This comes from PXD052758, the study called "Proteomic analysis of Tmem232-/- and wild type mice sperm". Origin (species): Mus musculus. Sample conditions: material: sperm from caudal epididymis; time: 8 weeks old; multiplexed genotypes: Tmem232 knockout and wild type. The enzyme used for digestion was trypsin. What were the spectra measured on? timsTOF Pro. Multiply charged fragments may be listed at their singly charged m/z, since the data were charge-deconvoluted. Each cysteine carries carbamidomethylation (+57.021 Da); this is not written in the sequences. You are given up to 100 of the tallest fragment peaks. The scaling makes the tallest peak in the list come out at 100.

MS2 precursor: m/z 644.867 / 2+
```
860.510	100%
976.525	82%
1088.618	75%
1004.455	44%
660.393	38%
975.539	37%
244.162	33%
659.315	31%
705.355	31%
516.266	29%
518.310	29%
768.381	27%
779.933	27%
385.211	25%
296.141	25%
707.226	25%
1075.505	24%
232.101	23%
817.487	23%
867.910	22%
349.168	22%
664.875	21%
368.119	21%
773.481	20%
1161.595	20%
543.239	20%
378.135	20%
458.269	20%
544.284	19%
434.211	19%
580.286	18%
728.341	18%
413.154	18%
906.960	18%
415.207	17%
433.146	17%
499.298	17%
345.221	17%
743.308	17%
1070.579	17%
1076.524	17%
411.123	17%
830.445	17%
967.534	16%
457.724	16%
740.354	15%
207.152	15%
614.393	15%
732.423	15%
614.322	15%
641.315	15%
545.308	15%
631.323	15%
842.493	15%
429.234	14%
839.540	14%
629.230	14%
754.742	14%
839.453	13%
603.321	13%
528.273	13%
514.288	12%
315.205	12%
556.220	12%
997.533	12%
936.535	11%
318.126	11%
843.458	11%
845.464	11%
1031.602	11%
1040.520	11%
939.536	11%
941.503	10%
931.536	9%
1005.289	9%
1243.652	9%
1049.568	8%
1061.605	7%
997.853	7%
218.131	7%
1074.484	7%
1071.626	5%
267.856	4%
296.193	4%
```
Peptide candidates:
#1 SLLDSITEIVAK 0.90
Formula: C57H101N13O20; Bond coverage: 5 of 11; Source protein: EF-hand calcium binding domain 3 (Efcab3, A0A1D5RLM8); Position in protein: 2138-2149; Protein's organism: Mus musculus; Precursor neutral mass: 1287.719 Da; Order not shown by the fragments: S1-L2, T7-K12
Ions assigned:
ion	m/z
y6	660.39
y7 +I	773.48
y8 +S	860.51
y9 +D	975.54
y10 +L	1088.62
b4	429.23
b5 +S	516.27
y8-H2O	842.49